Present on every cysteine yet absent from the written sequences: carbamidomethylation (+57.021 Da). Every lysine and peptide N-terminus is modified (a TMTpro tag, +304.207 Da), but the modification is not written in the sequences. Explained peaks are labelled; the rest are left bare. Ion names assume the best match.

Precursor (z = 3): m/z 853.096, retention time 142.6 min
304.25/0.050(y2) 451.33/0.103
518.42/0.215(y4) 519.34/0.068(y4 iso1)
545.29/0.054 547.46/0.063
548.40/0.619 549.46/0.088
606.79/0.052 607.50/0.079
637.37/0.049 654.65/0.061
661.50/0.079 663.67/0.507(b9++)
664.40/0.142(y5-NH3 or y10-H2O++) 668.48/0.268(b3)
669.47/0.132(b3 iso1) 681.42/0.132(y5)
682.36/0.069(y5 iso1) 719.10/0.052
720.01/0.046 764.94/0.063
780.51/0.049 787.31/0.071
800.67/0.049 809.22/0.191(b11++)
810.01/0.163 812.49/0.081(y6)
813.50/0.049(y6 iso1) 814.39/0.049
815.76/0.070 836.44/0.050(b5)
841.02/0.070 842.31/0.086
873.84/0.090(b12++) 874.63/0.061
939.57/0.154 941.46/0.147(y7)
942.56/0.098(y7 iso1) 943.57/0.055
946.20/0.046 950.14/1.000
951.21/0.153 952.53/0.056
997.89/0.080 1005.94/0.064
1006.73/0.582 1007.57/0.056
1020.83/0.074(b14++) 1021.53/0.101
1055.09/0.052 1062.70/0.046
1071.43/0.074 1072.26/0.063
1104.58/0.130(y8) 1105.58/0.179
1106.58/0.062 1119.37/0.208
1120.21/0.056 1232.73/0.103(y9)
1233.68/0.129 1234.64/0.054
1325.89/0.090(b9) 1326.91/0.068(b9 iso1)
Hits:
* SLYPADFNIQYEMYTIER [0.99]
Mods: only the fixed ones; Theoretical neutral mass: 2556.2531 Da; Bonds covered: 9 of 17; Precursor neutral mass: 2556.266 Da; Order not fixed by the main ion series: S1-Y3, P4-A5, D6-I9, T15-I16, E17-R18

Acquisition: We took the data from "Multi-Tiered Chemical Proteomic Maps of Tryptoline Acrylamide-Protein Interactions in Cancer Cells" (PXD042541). Taxonomy: Homo sapiens. Sample conditions: strain: Ramos; material: cells. Proteins were cut into peptides with trypsin. The fragments were produced by CID. Fragment tolerance: 0.5 m/z.